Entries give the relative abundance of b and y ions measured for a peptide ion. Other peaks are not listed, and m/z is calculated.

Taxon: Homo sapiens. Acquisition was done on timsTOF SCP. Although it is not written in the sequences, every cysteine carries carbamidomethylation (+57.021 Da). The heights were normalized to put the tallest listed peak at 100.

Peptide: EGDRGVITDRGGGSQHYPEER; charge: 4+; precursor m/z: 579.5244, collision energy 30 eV
302.098  6.4 = b3
304.162  18.4 = y2
347.164  26.3 = y5++
415.693  9.0 = y6++
433.204  12.2 = y3
458.199  16.7 = b4
530.257  100.0 = y4
614.289  8.6 = b6
635.810  17.8 = b13++
679.326  16.9 = b14++
693.320  37.0 = y5
727.373  8.3 = b7
743.356  51.8 = b15++
744.335  4.5 = y13++
794.859  13.1 = y14++
811.885  10.9 = b16++
943.448  14.6 = b9

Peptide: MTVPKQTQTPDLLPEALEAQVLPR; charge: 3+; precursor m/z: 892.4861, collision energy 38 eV
233.095  94.0 = b2
272.172  62.4 = y2
332.164  58.1 = b3
385.256  87.2 = y3
463.277  38.5 = y8++
484.324  68.4 = y4
498.795  77.8 = y9++
508.266  29.9 = b9++
563.317  67.5 = y10++
611.843  100.0 = y11++
612.383  70.9 = y5
614.306  53.9 = b11++
668.385  40.2 = y12++
670.848  72.7 = b12++
683.420  42.7 = y6
685.370  50.4 = b6
727.390  73.5 = b13++
775.916  35.9 = b14++
782.441  17.9 = y14++
786.418  20.5 = b7
812.462  78.6 = y7
830.967  41.0 = y15++
840.437  16.2 = b15++
875.956  51.3 = b16++
881.491  77.8 = y16++
914.476  35.9 = b8
925.547  50.4 = y8
932.498  55.6 = b17++
996.584  16.2 = y9
1015.524  19.7 = b9
1125.626  41.0 = y10
1222.181  17.9 = y22++
1222.679  38.5 = y11
1227.604  8.5 = b11
1335.763  35.0 = y12
1340.688  39.3 = b12

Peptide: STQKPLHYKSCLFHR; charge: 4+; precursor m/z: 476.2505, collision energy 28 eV
312.178  42.6 = y2
366.684  6.4 = y5++
445.241  19.2 = b4
459.246  100.0 = y3
474.248  46.1 = y7++
542.293  61.0 = b5
542.301  38.3 = b9++
555.779  44.0 = y8++
572.330  44.0 = y4
624.309  53.9 = y9++
655.377  26.2 = b6
665.832  45.4 = b11++
729.377  70.9 = y11++
732.361  27.7 = y5
819.393  65.2 = y6
947.488  14.9 = y7
1110.551  27.7 = y8